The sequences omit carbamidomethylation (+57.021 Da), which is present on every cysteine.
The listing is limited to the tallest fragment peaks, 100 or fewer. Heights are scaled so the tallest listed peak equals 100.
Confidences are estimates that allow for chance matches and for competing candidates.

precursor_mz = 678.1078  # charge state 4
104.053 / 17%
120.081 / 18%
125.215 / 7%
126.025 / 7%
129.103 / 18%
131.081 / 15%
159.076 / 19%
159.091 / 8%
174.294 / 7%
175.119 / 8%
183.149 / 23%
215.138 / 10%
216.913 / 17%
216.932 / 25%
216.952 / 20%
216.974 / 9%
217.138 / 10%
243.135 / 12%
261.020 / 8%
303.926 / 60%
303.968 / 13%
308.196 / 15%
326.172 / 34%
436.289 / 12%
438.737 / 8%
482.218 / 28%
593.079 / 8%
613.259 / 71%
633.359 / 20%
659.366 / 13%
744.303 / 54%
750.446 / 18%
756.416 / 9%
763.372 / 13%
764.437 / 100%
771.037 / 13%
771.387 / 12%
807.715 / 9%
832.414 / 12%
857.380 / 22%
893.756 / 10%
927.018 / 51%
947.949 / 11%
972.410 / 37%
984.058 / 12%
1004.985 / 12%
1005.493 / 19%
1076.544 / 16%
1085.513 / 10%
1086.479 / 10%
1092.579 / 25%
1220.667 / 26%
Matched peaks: 104.05 (imm(M)), 120.08 (imm(F)), 175.12 (y1+), 308.20 (int PPI), 326.17 (int PLD), 436.29 (int LKPP), 482.22 (y3+), 613.26 (y4+), 633.36 (int PPIPLD), 659.37 (b11++), 744.30 (y5+), 764.44 (b13++), 857.38 (y6+), 927.02 (b16++), 972.41 (y7+), 1085.51 (y8+), 1092.58 (b9+), 1220.67 (b10+)
Assignment: YLRLDGNFLKPPIPLDLMMCFR
Certainty: near certain, 99%
Intensity explained: 54%
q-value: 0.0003
Source protein: Prolargin (Prelp, Q9JK53)
Position in protein: 350-371
Species: Mus musculus
Stretches of unproven order: Y1-L9, P12-I13, C20-F21

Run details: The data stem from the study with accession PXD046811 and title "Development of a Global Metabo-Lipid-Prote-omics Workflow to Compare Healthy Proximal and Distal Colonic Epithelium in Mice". Source organism: Mus musculus. Sample details: genotype: wild type; health: healthy. The proteins underwent trypsin digestion. Fragmentation by HCD; spectra measured on Q Exactive HF-X.